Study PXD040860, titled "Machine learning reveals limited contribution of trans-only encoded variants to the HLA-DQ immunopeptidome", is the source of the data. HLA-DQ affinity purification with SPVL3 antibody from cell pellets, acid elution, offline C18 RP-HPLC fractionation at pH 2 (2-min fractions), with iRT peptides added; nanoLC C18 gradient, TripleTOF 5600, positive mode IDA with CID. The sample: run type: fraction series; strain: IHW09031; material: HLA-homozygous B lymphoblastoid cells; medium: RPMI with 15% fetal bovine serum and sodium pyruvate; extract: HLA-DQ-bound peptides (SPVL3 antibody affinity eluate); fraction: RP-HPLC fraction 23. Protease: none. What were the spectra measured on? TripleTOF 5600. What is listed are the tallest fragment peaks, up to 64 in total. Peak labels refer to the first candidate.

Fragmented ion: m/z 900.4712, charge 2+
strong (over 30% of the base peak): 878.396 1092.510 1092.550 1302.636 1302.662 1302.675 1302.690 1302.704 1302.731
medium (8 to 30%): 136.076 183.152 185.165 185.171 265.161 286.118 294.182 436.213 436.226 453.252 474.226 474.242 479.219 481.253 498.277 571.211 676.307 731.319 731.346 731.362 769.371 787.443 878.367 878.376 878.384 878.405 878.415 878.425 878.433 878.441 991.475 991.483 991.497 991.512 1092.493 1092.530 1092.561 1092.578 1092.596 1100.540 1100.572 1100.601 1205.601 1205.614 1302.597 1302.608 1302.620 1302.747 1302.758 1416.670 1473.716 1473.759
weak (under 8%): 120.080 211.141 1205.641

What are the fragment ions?
1302.675 = y11, 878.396 = y7, 1092.530 = y9, 991.483 = y8, 1205.614 = y10, 474.226 = y4, 185.165 = a2, 731.319 = y6, 498.277 = b5, 1473.716 = y13, 120.080 = imm F

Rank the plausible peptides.
VINGNPITIFQERDPS (confident, 99%)